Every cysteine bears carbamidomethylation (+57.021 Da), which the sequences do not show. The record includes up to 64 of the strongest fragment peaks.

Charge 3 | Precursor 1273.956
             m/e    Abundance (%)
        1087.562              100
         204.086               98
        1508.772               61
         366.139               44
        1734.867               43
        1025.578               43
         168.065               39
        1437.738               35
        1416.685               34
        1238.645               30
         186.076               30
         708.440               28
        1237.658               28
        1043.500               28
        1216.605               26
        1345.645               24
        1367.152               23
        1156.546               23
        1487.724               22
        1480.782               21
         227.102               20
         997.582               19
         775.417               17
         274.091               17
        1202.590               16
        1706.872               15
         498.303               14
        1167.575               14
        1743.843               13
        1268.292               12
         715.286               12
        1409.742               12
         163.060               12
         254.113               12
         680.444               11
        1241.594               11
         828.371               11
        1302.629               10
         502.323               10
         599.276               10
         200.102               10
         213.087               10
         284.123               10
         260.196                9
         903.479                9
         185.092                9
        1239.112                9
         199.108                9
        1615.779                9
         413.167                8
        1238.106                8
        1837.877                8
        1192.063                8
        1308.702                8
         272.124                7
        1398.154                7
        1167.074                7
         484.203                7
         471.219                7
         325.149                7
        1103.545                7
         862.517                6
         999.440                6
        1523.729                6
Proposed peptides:
1) NRPDLLHGPSLGARS[+79.9663]PAVASGAMEADADPEELARLR, 0.25
2) NRPDLLHGPSLGARSPAVAS[+79.9663]GAMEADADPEELARLR, 0.05
3) other, 0.70
Too few site-determining ions to place the modification firmly.
Peaks accounted for for the first candidate:
903.479,b(8)
1087.562,b(10)
1268.292,precursor-NH3+++
1367.152,y(26)++
1487.724,y(29)++
1615.779,y(14)
1743.843,y(16)

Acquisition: Digestion of the proteins employed trypsin. How were the ions fragmented? By HCD.